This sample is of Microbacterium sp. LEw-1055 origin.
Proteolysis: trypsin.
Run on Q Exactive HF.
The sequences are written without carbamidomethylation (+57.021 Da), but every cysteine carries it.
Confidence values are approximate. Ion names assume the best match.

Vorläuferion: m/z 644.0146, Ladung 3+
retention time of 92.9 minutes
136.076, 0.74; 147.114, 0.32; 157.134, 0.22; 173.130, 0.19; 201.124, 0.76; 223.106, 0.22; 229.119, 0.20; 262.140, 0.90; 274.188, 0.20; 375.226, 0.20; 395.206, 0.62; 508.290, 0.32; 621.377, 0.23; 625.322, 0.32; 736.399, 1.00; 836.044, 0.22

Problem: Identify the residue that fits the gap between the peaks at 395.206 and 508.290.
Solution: It works out to 113.084, which fits leucine or isoleucine (L/I) (residue mass 113.084).

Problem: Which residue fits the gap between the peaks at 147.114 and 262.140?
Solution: The gap amounts to 115.026; the matching residue is aspartate (D) at residue mass 115.027.

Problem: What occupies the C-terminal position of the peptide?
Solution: K (lysine).

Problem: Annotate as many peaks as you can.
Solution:
mz,ion
147.114,y(1)
262.140,y(2)
375.226,y(3)
625.322,y(5)
395.206,b(4)
508.290,b(5)
621.377,b(6)
736.399,b(7)
173.130,int SL-CO
201.124,int SL
229.119,int ID
136.076,imm(Y)

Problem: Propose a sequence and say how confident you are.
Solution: SGIHIIDLQQSLSYIDK
Confidence: very high, 99%

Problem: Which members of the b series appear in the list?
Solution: b4, b5, b6 and b7.

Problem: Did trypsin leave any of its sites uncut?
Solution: Count: 0.